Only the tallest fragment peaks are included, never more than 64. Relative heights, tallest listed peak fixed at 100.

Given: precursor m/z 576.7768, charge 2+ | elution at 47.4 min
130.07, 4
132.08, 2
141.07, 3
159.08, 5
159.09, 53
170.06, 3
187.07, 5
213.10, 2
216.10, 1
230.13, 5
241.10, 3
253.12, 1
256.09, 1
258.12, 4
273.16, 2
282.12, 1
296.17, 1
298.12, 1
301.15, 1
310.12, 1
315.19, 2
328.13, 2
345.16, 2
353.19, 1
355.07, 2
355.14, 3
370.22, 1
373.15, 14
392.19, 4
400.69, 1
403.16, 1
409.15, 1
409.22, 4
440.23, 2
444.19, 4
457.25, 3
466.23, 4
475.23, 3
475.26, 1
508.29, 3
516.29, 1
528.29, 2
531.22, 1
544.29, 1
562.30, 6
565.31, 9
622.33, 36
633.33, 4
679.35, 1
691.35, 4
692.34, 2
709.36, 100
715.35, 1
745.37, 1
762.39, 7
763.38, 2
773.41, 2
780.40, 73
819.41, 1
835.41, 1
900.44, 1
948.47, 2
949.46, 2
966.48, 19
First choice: GEWASGGVRSF
Reliability: confident
Mods: none | Monoisotopic mass: 1151.5360 Da | Matched intensity: 84% | Bond coverage: 8 of 10 | Species: Homo sapiens | Precursor neutral mass: 1151.539 Da
Annotated peaks:
y_2: 253.12
y_3: 409.22
y_4: 508.29
y_5: 565.31
y_6: 622.33
y_7: 709.36
y_8: 780.40
y_9: 966.48
b_2: 187.07
b_3: 373.15
b_4: 444.19
b_5: 531.22
b_9: 900.44
y_3-NH3: 392.19
y_7-H2O: 691.35
y_7-NH3: 692.34
y_8-H2O: 762.39
y_9-H2O: 948.47
y_9-NH3: 949.46
y_9-NH3^2: 475.23
b_3-H2O: 355.14
a_2: 159.08
a_3: 345.16
internal ASG: 216.10
internal WA-CO: 230.13
internal WA: 258.12
internal SGGV: 301.15
internal GGVR: 370.22
imm W: 159.09

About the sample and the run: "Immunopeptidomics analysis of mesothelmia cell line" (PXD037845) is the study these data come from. The sample comes from Homo sapiens. The experiment did not involve protease digestion of the sample. Acquisition instrument: Orbitrap Fusion.